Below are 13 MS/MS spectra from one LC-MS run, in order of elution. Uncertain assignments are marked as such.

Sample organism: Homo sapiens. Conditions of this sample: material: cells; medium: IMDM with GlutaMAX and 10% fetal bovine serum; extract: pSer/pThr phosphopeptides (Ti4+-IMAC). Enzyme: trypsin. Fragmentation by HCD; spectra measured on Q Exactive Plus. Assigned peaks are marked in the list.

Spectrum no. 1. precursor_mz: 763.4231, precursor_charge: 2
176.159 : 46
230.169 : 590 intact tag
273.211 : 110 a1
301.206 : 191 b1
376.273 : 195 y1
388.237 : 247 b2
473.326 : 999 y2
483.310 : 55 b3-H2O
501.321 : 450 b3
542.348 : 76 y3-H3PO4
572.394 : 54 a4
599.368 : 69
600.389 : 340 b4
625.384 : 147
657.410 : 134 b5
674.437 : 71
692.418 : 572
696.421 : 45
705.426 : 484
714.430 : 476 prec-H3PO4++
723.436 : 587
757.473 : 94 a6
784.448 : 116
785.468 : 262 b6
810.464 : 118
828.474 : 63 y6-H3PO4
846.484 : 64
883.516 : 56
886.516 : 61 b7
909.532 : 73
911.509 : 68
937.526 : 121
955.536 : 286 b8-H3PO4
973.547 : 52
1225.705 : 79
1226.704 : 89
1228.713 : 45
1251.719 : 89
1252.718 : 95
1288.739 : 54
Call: (tmt)-ASLVGQTS(ph)PK(tmt) [0.99]
Elemental formula: C58[13C]8H115N14[15N]2O22P
Theoretical neutral mass: 1524.8319 Da

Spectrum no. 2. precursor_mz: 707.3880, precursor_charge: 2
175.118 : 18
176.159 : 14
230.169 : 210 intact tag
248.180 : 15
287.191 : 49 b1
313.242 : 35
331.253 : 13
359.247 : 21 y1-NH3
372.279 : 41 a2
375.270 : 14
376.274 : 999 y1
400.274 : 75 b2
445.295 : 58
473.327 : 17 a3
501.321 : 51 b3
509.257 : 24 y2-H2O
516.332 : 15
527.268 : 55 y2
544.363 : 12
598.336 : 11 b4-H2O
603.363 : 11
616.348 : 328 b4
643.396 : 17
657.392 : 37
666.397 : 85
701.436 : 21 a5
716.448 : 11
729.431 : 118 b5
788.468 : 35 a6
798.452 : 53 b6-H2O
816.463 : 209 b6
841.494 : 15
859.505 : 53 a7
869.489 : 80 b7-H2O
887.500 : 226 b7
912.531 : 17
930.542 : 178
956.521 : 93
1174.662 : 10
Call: (tmt)-GLTDLSAC(triox)K(tmt) [0.90]
Elemental formula: C53[13C]8H106N12[15N]2O21S
Theoretical neutral mass: 1412.7587 Da

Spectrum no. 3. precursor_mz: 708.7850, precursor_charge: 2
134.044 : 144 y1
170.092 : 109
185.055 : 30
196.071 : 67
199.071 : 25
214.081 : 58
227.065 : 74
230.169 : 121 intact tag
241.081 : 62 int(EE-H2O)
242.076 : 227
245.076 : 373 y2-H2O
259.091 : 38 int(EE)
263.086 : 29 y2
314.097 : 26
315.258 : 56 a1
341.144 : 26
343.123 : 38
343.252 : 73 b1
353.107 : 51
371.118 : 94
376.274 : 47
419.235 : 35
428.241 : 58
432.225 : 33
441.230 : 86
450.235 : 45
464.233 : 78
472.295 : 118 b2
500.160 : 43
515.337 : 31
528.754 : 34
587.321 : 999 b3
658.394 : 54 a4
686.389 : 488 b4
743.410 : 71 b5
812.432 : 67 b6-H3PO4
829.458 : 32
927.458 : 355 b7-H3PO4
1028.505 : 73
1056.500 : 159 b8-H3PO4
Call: (tmt)-IEDVGS(ph)DEED [0.99]
Elemental formula: C51[13C]4H87N11[15N]O29P
Theoretical neutral mass: 1415.5544 Da

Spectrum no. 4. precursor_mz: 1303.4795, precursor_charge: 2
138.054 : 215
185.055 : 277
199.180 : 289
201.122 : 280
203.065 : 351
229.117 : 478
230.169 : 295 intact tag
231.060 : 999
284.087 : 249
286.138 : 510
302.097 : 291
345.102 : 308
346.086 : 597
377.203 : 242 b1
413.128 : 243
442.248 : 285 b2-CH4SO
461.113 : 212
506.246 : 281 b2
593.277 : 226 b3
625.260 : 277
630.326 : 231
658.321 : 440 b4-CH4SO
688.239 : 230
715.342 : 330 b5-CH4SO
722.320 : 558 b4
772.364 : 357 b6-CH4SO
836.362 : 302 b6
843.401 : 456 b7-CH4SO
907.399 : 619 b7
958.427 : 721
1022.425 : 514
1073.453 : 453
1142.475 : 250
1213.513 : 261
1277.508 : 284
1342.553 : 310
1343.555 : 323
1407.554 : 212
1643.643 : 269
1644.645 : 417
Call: (tmt)-M(ox)ESEGGAEDS(ph)AEEGDPLDDDVN [0.55]

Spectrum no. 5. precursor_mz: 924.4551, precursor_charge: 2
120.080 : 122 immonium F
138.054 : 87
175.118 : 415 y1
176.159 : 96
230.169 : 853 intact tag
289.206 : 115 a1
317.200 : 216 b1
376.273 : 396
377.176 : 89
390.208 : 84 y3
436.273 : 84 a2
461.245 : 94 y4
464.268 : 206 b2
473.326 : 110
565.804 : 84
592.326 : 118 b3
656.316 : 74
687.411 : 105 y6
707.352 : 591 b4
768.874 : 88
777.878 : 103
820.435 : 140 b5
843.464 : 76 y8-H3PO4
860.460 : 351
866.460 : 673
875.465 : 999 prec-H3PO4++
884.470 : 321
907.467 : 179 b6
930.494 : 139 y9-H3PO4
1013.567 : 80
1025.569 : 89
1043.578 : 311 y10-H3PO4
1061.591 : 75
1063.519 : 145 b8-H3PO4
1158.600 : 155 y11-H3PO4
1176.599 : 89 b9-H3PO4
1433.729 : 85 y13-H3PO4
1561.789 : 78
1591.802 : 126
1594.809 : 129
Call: (tmt)-SFQDLSSS(ph)ILAQSR [0.75]; else (tmt)-SFQDLSS(ph)SILAQSR [0.20]
The doubt is over which residue is modified.

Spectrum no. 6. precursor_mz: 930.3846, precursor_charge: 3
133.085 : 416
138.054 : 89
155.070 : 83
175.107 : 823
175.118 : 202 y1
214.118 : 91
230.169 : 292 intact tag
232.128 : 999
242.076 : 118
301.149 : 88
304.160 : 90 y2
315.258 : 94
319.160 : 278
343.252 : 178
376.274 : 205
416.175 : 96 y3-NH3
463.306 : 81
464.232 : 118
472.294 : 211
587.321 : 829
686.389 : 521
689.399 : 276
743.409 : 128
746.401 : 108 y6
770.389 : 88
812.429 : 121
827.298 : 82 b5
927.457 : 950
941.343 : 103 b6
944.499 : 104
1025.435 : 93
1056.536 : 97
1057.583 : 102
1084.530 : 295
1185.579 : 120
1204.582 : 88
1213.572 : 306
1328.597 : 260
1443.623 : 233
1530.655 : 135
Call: (tmt)-GS(ph)DEENLDSETSAS(ph)TESLLEER isolated at M+2 [0.20]; else (tmt)-GS(ph)DEENLDS(ph)ETSASTESLLEER isolated at M+2 [0.10]; else (tmt)-GS(ph)DEENLDSETSAST(ph)ESLLEER isolated at M+2 [0.10]; else (tmt)-GS(ph)DEENLDSETS(ph)ASTESLLEER isolated at M+2 [0.10]
The doubt is over which residue is modified.

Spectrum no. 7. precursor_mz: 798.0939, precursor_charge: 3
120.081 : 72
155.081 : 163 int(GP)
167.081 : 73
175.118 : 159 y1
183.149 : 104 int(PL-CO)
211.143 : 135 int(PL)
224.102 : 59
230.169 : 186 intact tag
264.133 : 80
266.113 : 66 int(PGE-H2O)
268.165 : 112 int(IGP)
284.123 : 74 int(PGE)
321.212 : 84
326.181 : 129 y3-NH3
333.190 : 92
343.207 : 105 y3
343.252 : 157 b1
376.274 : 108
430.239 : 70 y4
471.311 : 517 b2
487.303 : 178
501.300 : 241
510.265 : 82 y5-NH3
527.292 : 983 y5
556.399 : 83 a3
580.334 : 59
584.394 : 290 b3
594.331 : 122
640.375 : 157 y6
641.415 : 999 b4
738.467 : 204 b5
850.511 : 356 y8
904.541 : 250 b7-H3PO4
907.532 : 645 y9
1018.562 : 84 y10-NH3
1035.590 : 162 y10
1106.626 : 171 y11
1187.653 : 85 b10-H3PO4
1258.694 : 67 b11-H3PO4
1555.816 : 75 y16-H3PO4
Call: (tmt)-LQIGPPS(ph)PGEAQGPLLPSPAR isolated at M+1 [0.99]
Elemental formula: C101[13C]4H173N27[15N]O33P
Theoretical neutral mass: 2390.2562 Da

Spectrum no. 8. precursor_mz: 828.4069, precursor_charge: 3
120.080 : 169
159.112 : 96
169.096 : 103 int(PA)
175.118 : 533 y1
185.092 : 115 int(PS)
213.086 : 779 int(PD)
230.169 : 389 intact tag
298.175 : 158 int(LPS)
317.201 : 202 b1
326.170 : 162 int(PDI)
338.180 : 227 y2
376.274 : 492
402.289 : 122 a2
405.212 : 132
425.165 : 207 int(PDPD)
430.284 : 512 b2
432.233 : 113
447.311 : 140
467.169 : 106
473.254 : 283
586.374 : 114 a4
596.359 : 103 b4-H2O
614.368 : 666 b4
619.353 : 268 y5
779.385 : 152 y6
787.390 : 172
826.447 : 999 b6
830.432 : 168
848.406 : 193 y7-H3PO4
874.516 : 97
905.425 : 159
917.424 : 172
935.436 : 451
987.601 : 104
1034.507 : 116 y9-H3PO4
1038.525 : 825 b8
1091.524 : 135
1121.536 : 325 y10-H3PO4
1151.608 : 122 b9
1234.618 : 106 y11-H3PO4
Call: (tmt)-SLPSPDPDILSVSS(ph)C(cam)PALYR [0.90]; else (tmt)-SLPSPDPDILSVS(ph)SC(cam)PALYR [0.10]
The doubt is over which residue is modified.
Elemental formula: C103[13C]4H173N25[15N]O37PS
Theoretical neutral mass: 2482.2018 Da

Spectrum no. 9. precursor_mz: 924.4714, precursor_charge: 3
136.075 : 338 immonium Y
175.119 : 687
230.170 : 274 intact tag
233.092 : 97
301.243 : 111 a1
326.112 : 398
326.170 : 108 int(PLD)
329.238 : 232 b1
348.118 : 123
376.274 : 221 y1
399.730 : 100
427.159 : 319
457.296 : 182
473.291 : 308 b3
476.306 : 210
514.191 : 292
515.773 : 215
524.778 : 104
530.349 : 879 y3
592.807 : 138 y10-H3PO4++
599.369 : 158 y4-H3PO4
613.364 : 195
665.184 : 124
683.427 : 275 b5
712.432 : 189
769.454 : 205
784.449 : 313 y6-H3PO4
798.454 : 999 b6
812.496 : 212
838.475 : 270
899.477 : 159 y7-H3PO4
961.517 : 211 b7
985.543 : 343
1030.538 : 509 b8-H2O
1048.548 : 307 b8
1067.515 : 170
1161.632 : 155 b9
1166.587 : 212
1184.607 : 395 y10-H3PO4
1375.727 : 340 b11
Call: (tmt)-VGSPLDYSLVDLPSTN(deam)GQS(ph)PGK(tmt) isolated at M+1 [0.90]
Elemental formula: C113[13C]8H195N26[15N]2O43P
Theoretical neutral mass: 2769.3880 Da

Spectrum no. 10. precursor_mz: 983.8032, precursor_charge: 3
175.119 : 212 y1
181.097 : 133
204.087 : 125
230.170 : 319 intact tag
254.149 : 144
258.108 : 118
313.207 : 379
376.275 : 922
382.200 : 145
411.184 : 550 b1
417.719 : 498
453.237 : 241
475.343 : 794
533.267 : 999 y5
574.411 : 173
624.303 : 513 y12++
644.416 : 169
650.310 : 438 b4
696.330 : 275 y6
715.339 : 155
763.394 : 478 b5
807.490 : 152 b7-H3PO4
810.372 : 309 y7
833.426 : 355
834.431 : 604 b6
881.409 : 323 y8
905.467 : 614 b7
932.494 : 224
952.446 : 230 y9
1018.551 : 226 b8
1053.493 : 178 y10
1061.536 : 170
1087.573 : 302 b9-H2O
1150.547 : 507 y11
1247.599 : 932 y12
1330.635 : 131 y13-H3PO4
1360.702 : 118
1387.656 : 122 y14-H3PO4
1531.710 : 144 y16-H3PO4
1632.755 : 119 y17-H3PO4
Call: (tmt)-T(ph)PAALAALSLTGSGT(ph)PPTAANYPSSSR isolated at M+1 [0.70]; else (tmt)-T(ph)PAALAALSLTGS(ph)GTPPTAANYPSSSR isolated at M+1 [0.15]; else (tmt)-T(ph)PAALAALS(ph)LTGSGTPPTAANYPSSSR isolated at M+1 [0.10]
The doubt is over which residue is modified.

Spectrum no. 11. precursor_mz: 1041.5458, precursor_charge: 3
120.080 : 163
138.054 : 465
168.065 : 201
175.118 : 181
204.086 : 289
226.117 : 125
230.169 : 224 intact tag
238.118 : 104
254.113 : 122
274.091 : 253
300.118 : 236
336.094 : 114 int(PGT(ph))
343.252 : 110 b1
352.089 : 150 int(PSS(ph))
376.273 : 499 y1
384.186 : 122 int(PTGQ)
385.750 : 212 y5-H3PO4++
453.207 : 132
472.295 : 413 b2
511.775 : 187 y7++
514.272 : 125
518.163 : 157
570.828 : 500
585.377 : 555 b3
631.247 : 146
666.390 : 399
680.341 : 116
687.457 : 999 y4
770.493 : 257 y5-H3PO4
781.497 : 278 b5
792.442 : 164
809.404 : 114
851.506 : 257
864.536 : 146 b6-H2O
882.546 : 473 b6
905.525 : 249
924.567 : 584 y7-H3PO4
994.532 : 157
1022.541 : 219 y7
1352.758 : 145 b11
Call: (tmt)-IEIPVTPTGQSVPSS(ph)PSIPGT(ph)PTLK(tmt) isolated at M+1 [0.55]; else (tmt)-IEIPVTPTGQSVPS(ph)SPSIPGT(ph)PTLK(tmt) isolated at M+1 [0.15]; else (tmt)-IEIPVTPTGQSVPSSPS(ph)IPGT(ph)PTLK(tmt) isolated at M+1 [0.15]
The doubt is over which residue is modified.

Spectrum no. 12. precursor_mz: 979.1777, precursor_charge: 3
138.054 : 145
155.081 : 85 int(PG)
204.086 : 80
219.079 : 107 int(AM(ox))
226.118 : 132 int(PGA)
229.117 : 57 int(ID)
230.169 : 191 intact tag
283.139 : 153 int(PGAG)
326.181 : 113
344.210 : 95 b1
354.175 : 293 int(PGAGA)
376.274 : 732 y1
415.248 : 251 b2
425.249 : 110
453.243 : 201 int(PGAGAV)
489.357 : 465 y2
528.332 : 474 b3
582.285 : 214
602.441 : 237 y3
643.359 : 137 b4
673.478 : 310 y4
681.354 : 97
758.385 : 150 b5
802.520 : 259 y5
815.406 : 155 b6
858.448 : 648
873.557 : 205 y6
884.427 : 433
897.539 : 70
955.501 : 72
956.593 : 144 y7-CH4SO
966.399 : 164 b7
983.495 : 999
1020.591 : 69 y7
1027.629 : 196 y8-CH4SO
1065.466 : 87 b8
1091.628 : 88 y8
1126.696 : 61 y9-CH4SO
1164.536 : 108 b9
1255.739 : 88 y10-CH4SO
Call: (tmt)-NAIDDGC(triox)VVPGAGAVEVAM(ox)AEALIK(tmt) [0.90]
Elemental formula: C119[13C]8H213N29[15N]2O43S2
Theoretical neutral mass: 2934.5084 Da

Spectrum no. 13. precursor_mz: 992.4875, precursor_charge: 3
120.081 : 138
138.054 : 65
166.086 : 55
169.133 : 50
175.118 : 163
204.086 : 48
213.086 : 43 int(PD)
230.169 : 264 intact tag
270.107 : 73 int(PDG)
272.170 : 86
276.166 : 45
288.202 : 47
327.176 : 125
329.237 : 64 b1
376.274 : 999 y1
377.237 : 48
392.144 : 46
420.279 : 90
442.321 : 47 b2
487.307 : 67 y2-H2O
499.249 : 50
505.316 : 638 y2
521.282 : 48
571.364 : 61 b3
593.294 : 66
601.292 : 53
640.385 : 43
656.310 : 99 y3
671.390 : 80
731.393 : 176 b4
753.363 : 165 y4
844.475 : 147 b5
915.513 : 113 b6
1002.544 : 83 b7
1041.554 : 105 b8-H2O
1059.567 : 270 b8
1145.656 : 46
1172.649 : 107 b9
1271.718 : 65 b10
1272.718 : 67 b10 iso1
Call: (tmt)-VLEC(cam)LASGIVM(ox)PDGSGIYDPC(triox)EK(tmt) [0.90]
Elemental formula: C121[13C]8H209N27[15N]2O44S3
Theoretical neutral mass: 2974.4379 Da